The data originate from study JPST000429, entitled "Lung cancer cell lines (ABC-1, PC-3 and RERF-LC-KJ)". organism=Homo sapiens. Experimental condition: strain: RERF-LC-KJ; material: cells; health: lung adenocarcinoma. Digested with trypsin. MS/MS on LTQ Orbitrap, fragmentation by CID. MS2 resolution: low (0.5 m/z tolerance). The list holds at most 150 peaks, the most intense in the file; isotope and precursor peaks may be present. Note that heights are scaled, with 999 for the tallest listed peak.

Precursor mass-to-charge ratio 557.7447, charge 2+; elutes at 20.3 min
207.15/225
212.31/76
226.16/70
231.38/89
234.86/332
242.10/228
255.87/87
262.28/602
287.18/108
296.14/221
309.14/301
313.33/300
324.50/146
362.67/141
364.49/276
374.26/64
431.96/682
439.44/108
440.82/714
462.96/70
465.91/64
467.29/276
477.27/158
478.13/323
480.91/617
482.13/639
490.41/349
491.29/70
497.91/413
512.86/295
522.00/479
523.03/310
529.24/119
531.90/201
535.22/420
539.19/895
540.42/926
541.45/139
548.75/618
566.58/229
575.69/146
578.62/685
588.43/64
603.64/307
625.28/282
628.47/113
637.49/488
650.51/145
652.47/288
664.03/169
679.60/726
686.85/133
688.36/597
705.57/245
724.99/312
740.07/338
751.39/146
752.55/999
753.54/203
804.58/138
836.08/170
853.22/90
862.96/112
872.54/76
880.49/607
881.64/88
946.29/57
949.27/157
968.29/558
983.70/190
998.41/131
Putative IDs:
1. AYQDM[Oxidation]DIDK, 99%
Precursor error: +9.0 ppm
Cleavages seen: 6 of 8
Protein's organism: Homo sapiens
Observed mass: 1113.475 Da
Order not shown by the fragments: A1-Y2, D6-I7
Fragment annotation: 752.55 is y6; 440.82 is y7²⁺; 548.75 is parent-H2O²⁺; 880.49 is y7; 262.28 is y2; 968.29 is b8; 637.49 is y5; 490.41 is y4; 478.13 is b4; 625.28 is b5; 207.15 is a2; 753.54 is y6 isotope; 881.64 is y7 isotope; 491.29 is y4 isotope